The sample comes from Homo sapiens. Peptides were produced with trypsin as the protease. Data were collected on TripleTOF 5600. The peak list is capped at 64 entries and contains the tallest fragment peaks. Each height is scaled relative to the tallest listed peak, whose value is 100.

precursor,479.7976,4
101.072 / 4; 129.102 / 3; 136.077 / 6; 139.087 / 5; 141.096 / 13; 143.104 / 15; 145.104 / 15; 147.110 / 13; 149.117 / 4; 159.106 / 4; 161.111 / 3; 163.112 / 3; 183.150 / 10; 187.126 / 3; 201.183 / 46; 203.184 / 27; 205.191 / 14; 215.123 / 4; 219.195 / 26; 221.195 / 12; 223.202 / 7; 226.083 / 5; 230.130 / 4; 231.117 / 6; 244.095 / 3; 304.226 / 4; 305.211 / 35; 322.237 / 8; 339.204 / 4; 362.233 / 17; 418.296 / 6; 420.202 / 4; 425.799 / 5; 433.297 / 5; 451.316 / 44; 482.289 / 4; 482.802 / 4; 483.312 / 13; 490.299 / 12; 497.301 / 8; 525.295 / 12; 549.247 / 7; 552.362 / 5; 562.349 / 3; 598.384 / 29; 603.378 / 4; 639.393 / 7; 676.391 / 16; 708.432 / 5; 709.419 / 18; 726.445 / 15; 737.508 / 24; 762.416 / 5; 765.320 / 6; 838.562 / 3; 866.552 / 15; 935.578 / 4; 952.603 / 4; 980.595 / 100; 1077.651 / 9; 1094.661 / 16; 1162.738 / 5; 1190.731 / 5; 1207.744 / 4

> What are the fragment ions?
| m/z | ion |
|---|---|
| 451.316 | y1 +K(itraq8) |
| 598.384 | y2 +F |
| 726.445 | y3 +Q |
| 737.508 | b1 +(itraq8)-K(itraq8) |
| 866.552 | b2 +E |
| 980.595 | b3 +N |
| 1077.651 | b4 +P |
| 1190.731 | b5 +L |
| 708.432 | y3-H2O |
| 709.419 | y3-NH3 |
| 482.289 | b3-NH3(2+) |
| 838.562 | a2 |
| 952.603 | a3 |
| 1162.738 | a5 |
| 639.393 | parent(3+) |
| 339.204 | int. PLQ |
| 101.072 | imm Q |
| 305.211 | cleaved tag |

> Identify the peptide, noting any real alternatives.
{"(itraq8)-K(itraq8)ENPLQFK(itraq8)": 0.99}

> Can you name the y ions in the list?
y1, y2 and y3.

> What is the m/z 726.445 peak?
The signal at m/z 726.445 corresponds to y3, namely the last 3 residues (QFK), charge 1+.

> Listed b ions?
b1, b2, b3, b4 and b5.